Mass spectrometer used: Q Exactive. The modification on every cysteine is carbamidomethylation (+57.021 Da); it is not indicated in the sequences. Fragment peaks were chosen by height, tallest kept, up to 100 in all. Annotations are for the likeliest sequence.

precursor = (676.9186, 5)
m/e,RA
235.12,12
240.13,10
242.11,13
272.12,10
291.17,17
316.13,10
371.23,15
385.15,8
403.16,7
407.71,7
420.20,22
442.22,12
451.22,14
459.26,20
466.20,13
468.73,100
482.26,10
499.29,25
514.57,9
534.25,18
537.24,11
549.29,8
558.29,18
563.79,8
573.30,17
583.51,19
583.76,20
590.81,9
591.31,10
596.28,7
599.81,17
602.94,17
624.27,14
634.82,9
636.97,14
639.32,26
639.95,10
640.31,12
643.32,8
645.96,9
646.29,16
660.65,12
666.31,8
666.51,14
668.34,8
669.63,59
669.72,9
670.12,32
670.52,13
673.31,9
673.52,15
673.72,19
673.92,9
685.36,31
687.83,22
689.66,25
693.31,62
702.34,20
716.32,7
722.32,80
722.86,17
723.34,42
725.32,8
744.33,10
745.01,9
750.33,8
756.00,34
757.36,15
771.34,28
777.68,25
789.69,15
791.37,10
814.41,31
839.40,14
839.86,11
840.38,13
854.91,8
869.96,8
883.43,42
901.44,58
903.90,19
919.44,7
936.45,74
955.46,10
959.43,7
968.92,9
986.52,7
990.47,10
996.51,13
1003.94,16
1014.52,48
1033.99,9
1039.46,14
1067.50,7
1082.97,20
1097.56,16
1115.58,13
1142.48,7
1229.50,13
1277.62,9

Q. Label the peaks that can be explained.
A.
y3 +SGK: 291.17
y5 +PA: 459.26
y6 +N: 573.30
y7 +E: 702.34
y8 +H: 839.40
y8²⁺: 420.20
y9 +P: 936.45
y9²⁺: 468.73
y10 +M: 1067.50
y10²⁺: 534.25
y12 +PL: 1277.62
y12²⁺: 639.32
y14²⁺ +PS[+79.9663]: 771.34
y14³⁺: 514.57
y15²⁺ +H: 839.86
y17²⁺ +GA: 903.90
y17³⁺: 602.94
y18³⁺ +E: 645.96
y19²⁺ +A: 1003.94
y19³⁺: 669.63
y20²⁺ +A: 1039.46
y20³⁺: 693.31
y21²⁺ +S: 1082.97
y21³⁺: 722.32
y22³⁺ +T: 756.00
y23³⁺ +T: 789.69
b3 +KEI: 371.23
b4 +Q: 499.29
b5 +W: 685.36
b6 +E: 814.41
b6²⁺: 407.71
b7 +S: 901.44
b7²⁺: 451.22
b8 +L: 1014.52
b9 +T: 1115.58
b9²⁺: 558.29
y9-NH3: 919.44
y17-H3PO4²⁺: 854.91
y18-H2O²⁺: 959.43
y20-H3PO4²⁺: 990.47
y21-H3PO4²⁺: 1033.99
b2-H2O: 240.13
b4-NH3: 482.26
b5-NH3: 668.34
b7-H2O: 883.43
b8-H2O: 996.51
b9-H2O: 1097.56
b9-H2O²⁺: 549.29
b10-H2O²⁺: 599.81
b11-H2O²⁺: 643.32
a8: 986.52
parent-H2O⁵⁺: 673.31
parent-NH3⁵⁺: 673.52
internal-HP: 235.12
internal-AAE: 272.12
internal-WE: 316.13
internal-WES-H2O: 385.15
internal-WES: 403.16
internal-PHENPA: 646.29
parent-NH3⁵⁺+i: 673.72
parent-NH3⁵⁺+2i: 673.92

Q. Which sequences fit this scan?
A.
#1 KEIQWESLTTSAAEGAHPS[+79.9663]PLMPHENPASGK (very strong, 99%)

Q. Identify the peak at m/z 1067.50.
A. It is y10 at m/z 1067.50: the last 10 residues (MPHENPASGK), charge 1+.

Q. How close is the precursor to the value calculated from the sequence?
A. Theoretical m/z 676.9182; mass error +0.6 ppm.

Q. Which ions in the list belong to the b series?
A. b3, b4, b5, b6, b7, b8 and b9.